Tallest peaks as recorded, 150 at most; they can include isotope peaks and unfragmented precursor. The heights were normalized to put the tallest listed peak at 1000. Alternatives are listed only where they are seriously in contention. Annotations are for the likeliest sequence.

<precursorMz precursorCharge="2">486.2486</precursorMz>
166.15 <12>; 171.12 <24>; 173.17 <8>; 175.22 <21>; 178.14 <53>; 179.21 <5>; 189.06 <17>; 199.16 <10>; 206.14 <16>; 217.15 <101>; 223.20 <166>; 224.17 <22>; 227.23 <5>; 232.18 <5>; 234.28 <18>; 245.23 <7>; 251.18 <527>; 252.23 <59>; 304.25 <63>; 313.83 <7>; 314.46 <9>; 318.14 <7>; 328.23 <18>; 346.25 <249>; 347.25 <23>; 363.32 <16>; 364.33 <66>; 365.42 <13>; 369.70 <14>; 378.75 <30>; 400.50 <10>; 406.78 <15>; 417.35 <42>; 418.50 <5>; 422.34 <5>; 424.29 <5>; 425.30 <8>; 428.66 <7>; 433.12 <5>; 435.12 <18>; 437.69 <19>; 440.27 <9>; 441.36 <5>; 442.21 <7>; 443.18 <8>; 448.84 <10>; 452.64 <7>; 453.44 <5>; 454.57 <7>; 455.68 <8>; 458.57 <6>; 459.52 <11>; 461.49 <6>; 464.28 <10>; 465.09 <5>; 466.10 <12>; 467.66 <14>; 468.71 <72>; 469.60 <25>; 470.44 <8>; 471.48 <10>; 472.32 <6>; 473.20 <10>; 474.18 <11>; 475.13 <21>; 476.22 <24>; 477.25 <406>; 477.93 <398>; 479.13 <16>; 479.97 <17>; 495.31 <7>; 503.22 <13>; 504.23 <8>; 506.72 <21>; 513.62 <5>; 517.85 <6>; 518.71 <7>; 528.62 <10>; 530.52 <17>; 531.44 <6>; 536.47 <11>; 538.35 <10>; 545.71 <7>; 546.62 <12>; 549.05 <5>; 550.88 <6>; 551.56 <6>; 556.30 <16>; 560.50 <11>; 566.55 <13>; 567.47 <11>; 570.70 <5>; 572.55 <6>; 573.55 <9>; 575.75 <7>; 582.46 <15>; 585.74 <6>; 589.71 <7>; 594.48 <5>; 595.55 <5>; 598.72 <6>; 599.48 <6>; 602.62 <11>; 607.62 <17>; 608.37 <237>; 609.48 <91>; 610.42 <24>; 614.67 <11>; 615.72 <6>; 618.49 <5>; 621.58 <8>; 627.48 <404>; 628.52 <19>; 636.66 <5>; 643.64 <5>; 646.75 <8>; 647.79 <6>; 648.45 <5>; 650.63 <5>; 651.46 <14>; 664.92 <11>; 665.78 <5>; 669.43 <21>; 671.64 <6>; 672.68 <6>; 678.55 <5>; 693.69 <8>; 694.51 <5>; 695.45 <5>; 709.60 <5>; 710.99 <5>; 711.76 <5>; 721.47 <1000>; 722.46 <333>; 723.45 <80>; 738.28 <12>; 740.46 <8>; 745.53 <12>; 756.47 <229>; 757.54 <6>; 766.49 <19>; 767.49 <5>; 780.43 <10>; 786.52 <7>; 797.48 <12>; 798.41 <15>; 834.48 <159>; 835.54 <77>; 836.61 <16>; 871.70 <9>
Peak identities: [(175.22, "y_1"), (223.20, "a_2"), (251.18, "b_2"), (346.25, "y_3-NH3 or b_3-H2O"), (364.33, "b_3"), (365.42, "b_3 isotope"), (608.37, "y_5"), (721.47, "y_6"), (722.46, "y_6 isotope"), (834.48, "y_7"), (835.54, "y_7 isotope")]
Likeliest peptide: HLLMNMGR [near certain]
Modifications: none
Chemical formula: C40H70N14O10S2
Calculated monoisotopic mass: 970.4841 Da
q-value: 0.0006
Residues the ladder does not order: M4-G7

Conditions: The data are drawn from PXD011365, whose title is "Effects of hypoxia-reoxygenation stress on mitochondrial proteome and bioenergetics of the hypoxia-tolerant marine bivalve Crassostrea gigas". Sample: Magallana gigas. The peptides result from digestion with trypsin. Precursor fragmentation: CID. The fragment scans are low resolution (about ±0.5 m/z).